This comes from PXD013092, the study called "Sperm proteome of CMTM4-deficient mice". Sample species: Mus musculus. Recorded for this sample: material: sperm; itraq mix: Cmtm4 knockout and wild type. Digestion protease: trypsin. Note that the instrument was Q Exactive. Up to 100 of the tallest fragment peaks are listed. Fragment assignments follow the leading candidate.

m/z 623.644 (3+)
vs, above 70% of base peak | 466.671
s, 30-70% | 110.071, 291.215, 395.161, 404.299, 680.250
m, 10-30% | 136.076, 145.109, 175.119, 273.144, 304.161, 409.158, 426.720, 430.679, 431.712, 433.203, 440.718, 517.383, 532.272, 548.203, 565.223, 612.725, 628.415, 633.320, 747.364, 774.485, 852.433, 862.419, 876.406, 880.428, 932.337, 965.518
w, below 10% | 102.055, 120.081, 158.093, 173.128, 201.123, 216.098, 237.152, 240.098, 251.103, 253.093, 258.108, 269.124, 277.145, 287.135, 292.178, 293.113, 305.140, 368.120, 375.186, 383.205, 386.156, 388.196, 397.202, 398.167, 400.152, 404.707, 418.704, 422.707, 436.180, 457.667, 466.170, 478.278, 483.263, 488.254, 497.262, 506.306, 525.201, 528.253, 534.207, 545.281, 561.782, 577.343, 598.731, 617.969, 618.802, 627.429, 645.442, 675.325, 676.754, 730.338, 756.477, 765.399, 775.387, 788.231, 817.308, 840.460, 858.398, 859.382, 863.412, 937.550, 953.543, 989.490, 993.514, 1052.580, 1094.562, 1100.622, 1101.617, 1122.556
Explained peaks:
175.12	y1
304.16	y2
433.20	y3
532.27	y4
633.32	y5
747.36	y6
876.41	y7
989.49	y8
545.28	b3
273.14	b3++
397.20	b5++
880.43	b6
440.72	b6++
993.51	b7
497.26	b7++
1122.56	b8
561.78	b8++
618.80	b9++
158.09	y1-NH3
287.14	y2-NH3
730.34	y6-NH3
858.40	y7-H2O
859.38	y7-NH3
528.25	b3-NH3
675.33	b4-NH3
775.39	b5-H2O
388.20	b5-H2O++
862.42	b6-H2O
431.71	b6-H2O++
488.25	b7-H2O++
852.43	a6
965.52	a7
1094.56	a8
617.97	precursor-NH3+++
102.06	E immonium
120.08	F immonium
145.11	tag ion
ID: (+144.10)-ERDFTSLENTVEER (99%)
Calculated monoisotopic mass: 1867.9034 Da
Intensity explained: 36%
Backbone bonds with an ion: 10 of 13
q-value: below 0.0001
Taxon: Mus musculus
Precursor neutral mass: 1867.910 Da
Order taken from the database: E1-D3, F4-T5